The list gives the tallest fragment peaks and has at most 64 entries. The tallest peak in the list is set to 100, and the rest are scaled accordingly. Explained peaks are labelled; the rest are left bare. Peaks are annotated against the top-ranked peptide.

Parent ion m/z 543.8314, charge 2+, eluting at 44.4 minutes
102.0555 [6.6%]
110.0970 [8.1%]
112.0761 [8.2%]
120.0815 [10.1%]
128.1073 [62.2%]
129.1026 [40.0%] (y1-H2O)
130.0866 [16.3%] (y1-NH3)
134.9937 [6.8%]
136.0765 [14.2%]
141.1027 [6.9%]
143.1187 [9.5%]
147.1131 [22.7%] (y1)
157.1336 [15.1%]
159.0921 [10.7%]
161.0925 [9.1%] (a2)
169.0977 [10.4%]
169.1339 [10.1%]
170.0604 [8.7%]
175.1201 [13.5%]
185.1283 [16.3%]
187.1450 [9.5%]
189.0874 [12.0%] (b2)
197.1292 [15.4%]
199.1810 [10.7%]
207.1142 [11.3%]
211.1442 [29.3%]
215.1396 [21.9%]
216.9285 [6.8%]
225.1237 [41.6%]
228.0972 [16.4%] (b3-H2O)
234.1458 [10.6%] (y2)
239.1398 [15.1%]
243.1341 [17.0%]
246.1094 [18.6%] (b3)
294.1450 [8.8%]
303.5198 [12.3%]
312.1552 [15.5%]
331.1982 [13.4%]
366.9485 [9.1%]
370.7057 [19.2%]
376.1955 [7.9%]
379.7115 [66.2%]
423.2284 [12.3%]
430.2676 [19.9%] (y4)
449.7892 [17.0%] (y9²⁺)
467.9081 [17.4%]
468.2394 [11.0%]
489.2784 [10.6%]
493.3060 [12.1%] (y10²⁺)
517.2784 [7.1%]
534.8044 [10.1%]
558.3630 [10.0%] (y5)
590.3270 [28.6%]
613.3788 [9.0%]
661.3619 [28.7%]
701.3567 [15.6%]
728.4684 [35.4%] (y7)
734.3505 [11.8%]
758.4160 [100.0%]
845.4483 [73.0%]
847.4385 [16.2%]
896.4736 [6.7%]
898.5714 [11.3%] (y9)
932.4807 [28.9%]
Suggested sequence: TSGIGIKPVSK [very strong]
PTMs: none
From protein: Isocitrate dehydrogenase [NADP] (icd, A0ABT6TD27)
Observed mass: 1085.648 Da
Order not shown by the fragments: G5-I6, P8-V9

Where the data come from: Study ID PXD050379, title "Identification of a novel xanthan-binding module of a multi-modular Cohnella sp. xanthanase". The sample was taken from Cohnella sp. Conditions of this sample: strain: 56 VKM B-36720; genome: JAZDQE000000000; material: culture supernatant (secretome); extract: in-gel tryptic digest. Digestion of the proteins employed trypsin. The fragmentation method was HCD, and the measurements were made on Q Exactive HF.